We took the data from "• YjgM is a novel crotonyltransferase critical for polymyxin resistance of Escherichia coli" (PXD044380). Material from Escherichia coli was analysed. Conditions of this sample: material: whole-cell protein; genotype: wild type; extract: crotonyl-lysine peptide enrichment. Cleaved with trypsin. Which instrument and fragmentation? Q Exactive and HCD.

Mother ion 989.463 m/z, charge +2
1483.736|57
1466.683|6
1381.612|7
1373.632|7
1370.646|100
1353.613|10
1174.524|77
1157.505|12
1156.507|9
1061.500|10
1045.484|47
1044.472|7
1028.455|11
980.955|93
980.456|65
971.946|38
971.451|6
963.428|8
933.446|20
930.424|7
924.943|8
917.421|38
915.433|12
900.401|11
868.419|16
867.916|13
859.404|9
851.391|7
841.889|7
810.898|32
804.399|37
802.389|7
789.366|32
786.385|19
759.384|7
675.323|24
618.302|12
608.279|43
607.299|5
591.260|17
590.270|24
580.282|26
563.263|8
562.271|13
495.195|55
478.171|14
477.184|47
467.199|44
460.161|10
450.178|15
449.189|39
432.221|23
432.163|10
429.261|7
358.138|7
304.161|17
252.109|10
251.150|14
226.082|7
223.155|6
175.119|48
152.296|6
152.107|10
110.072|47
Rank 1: ENNHLK[+68.0262]EQQNGWQER [high]
PTMs: crotonylation on K6
Calculated mass: 1976.9089 Da
Explained intensity: 85%
Protein's organism: Escherichia coli
Measured neutral mass: 1976.911 Da
Residues whose order the peaks leave open: none
What each peak is: 1370.646 y10, 980.955 prec-NH3 2+, 1174.524 y9, 980.456 prec-H2O 2+, 1483.736 y11, 495.195 b4, 175.119 y1, 1045.484 y8, 477.184 b4-H2O, 110.072 immonium H, 467.199 a4, 608.279 b5, 917.421 y7, 804.399 b6, 789.366 y6, 810.898 y12 2+, 580.282 a5, 675.323 y5, 590.270 b5-H2O, 432.221 y3, 933.446 b7, 786.385 b6-H2O, 591.260 b5-NH3, 304.161 y2, 868.419 y13 2+ isotope, 478.171 b4-NH3, 251.150 int HL, 867.916 y13 2+, 1157.505 y9-NH3, 618.302 y4, 915.433 b7-H2O, 1028.455 y8-NH3, 900.401 y7-NH3, 252.109 int NH, 1061.500 b8, 1353.613 y10-NH3, 859.404 y13-NH3 2+, 1156.507 y9-H2O, 924.943 y14 2+, 226.082 b2-H2O, 1044.472 b8-NH3, 358.138 b3, 802.389 y12-NH3 2+, 223.155 int HL-CO